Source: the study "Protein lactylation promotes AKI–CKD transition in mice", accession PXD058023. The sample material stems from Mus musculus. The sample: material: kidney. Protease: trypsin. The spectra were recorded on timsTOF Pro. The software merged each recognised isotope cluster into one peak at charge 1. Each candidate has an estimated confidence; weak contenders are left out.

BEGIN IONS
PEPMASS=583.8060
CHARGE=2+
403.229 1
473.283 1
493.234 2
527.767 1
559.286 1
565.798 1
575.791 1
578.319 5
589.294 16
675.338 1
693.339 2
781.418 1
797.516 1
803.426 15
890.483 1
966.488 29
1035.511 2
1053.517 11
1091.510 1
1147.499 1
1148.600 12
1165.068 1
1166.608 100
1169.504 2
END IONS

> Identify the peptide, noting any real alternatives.
1. ISYK[+86.0368]DALDR (confidence 90%)

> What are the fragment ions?
mz,ion
1166.608,prec
966.488,y7
589.294,y5
803.426,y6
1053.517,y8
578.319,b4
1035.511,y8-H2O
693.339,b5
675.338,b5-H2O
403.229,y3